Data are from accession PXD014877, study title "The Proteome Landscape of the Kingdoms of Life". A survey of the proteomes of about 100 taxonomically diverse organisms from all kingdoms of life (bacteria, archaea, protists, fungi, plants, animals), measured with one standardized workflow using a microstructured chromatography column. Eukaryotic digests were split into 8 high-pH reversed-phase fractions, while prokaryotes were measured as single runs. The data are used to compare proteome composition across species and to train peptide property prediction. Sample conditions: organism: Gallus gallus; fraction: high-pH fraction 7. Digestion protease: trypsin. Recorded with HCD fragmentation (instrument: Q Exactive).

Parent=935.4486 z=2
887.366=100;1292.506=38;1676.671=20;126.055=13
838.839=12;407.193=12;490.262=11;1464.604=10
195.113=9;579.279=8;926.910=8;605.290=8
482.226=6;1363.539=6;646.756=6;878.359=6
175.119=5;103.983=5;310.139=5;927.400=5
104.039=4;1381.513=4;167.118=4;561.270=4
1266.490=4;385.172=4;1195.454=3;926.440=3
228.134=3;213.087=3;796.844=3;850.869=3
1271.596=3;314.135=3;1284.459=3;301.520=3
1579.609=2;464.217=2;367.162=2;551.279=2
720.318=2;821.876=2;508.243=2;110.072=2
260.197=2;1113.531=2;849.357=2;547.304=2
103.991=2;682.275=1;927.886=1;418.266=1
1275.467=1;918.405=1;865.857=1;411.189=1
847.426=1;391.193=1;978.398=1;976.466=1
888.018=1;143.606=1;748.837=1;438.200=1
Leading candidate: LNFSHGTHEYHEGTIK (fairly confident)
Elemental formula: C83H120N24O26; Calculated monoisotopic mass: 1868.8806 Da; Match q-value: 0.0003; Order taken from the database: L1-N2, F3-H5, G6-T7, Y10-H11, G13-T14, I15-K16
Matched peaks:
887.366=100 [unknown];1292.506=38 [unknown];1676.671=20 [unknown];126.055=13 [unknown]
838.839=12 [unknown];407.193=12 [unknown];490.262=11 [unknown];1464.604=10 [unknown]
195.113=9 [unknown];579.279=8 [unknown];926.910=8 [unknown];605.290=8 [unknown]
482.226=6 [unknown];1363.539=6 [unknown];646.756=6 [unknown];878.359=6 [unknown]
175.119=5 [unknown];103.983=5 [unknown];310.139=5 [unknown];927.400=5 [unknown]
104.039=4 [unknown];1381.513=4 [unknown];167.118=4 [unknown];561.270=4 [unknown]
1266.490=4 [unknown];385.172=4 [unknown];1195.454=3 [unknown];926.440=3 [p-H2O++]
228.134=3 [b2];213.087=3 [unknown];796.844=3 [b14-H2O++];850.869=3 [unknown]
1271.596=3 [y11];314.135=3 [unknown];1284.459=3 [unknown];301.520=3 [unknown]
1579.609=2 [unknown];464.217=2 [unknown];367.162=2 [unknown];551.279=2 [unknown]
720.318=2 [unknown];821.876=2 [y14++];508.243=2 [unknown];110.072=2 [imm. H]
260.197=2 [y2];1113.531=2 [y9];849.357=2 [unknown];547.304=2 [y5]
103.991=2 [unknown];682.275=1 [unknown];927.886=1 [unknown];418.266=1 [y4]
1275.467=1 [unknown];918.405=1 [unknown];865.857=1 [unknown];411.189=1 [unknown]
847.426=1 [y7];391.193=1 [unknown];978.398=1 [unknown];976.466=1 [y8]
888.018=1 [unknown];143.606=1 [unknown];748.837=1 [unknown];438.200=1 [unknown]